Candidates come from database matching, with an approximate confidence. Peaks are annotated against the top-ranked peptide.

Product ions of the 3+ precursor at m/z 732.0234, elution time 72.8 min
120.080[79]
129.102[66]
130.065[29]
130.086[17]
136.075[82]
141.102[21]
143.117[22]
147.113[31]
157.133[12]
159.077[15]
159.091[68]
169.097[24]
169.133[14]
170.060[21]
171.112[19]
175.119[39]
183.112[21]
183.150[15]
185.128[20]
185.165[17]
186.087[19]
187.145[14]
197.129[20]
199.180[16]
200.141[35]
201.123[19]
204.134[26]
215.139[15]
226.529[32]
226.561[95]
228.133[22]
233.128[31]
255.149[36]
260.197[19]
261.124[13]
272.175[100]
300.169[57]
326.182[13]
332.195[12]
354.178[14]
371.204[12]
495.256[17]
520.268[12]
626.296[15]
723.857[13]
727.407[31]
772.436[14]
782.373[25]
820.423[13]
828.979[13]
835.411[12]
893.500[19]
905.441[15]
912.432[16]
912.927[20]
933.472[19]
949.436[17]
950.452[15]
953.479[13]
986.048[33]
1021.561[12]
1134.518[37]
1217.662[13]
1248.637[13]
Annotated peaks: y1 +K = 147.113; y2 +G = 204.134; y3 +Q = 332.195; y4 +Y = 495.256; y5 +M = 626.296; y7 +HW = 949.436; y9 +GQ = 1134.518; y14²⁺ = 782.373; y16²⁺ +PY = 912.432; b2 +WL = 300.169; b3 +A = 371.204; y1-H2O = 129.102; y1-NH3 = 130.086; a2 = 272.175; immonium Y = 136.075; immonium W = 159.091; y16²⁺ iso1 = 912.927
Best hit: WLAPYTGSALGQHWMYQGK, 99%
Mods: none | Share of listed intensity explained: 37% | Cleavages seen: 10 of 18 | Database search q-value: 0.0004 | Neutral mass: 2193.048 Da | Stretches of unproven order: W1-L2, P4-Y5, T6-L10, G11-Q12, H13-W14

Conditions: Sample conditions: material: tomb wall material. The peptides result from digestion with trypsin. The instrument in this experiment was Orbitrap Exploris 480.